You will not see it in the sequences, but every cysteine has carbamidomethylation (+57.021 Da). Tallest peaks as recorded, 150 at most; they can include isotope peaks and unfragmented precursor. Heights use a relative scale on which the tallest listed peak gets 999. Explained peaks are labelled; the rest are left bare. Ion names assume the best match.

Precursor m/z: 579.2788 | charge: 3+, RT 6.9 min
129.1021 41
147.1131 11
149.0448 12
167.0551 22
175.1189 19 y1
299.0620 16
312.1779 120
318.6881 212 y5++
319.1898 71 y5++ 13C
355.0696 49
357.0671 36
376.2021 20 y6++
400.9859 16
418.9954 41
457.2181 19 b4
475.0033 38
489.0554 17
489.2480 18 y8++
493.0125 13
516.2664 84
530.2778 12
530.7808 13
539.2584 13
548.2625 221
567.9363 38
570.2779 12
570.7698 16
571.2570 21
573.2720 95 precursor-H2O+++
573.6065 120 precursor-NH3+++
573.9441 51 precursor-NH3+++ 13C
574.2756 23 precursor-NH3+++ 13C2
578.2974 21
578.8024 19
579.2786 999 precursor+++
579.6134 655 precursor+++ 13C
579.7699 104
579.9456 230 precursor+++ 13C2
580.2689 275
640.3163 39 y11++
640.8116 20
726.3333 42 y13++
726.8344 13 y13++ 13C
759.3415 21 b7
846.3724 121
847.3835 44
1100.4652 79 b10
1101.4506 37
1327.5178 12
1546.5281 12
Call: QRGDSTNPEDARHPR (90%)
Calculated mass: 1734.8146 Da
Matched intensity: 64%
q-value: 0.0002
Organism: Nasonia vitripennis
Precursor neutral mass: 1734.815 Da

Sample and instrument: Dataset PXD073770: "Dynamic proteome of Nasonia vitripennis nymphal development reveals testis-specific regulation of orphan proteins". The origin of the sample is Nasonia vitripennis. Proteins were subjected to digestion with trypsin. Recorded on Q Exactive HF.